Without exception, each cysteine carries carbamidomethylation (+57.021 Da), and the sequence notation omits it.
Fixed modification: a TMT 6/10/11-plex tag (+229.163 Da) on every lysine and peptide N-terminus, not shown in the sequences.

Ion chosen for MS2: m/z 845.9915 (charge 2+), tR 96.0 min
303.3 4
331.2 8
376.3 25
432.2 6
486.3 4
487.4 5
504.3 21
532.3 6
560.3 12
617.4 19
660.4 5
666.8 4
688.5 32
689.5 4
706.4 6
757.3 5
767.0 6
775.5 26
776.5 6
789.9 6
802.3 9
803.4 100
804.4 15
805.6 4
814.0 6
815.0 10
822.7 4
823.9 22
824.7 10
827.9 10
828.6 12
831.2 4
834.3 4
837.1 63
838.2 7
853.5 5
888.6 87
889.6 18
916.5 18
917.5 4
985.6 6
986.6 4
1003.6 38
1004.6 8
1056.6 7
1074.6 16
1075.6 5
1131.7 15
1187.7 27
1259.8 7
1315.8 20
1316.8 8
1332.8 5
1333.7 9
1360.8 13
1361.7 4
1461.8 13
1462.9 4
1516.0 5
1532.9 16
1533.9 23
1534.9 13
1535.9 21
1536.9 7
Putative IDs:
1) TTQQDLSALQK (99%)
Elemental formula: C67[13C]8H129N17[15N]2O24
Calculated mass: 1689.9667 Da
Precursor mass error: +1.0 ppm
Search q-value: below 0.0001
Source protein: Microtubule-actin cross-linking factor 1, isoforms 1/2/3/4/5 (MACF1, Q9UPN3)
Protein's organism: Homo sapiens
Stretches of unproven order: none
Fragment assignments: 303.3 a1 | 331.2 b1 | 376.3 y1 | 432.2 b2 | 486.3 y2-H2O | 487.4 y2-NH3 | 504.3 y2 | 532.3 a3 | 560.3 b3 | 617.4 y3 | 660.4 a4 | 688.5 y4 | 689.5 y4 isotope | 775.5 y5 | 776.5 y5 isotope | 803.4 b5 | 804.4 b5 isotope | 837.1 precursor-H2O++ | 888.6 y6 | 889.6 y6 isotope | 916.5 b6 | 917.5 b6 isotope | 1003.6 y7 | 1004.6 y7 isotope | 1056.6 b8-H2O | 1074.6 b8 | 1075.6 b8 isotope | 1131.7 y8 | 1187.7 b9 | 1259.8 y9 | 1315.8 b10 | 1316.8 b10 isotope | 1360.8 y10 | 1361.7 y10 isotope

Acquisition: The material is from Homo sapiens. Reduction with DTT, chloroacetamide alkylation, trypsin digestion, C18 desalting, TMT10plex labeling, pooled, high-pH reversed-phase fractionation into 8 fractions; nano-LC C18 50 cm, Orbitrap Fusion, multinotch SPS-MS3 quantitation. Proteolysis: trypsin. Data were collected with CID fragmentation on Orbitrap Fusion. Expect fragment mass errors of up to 0.5 m/z.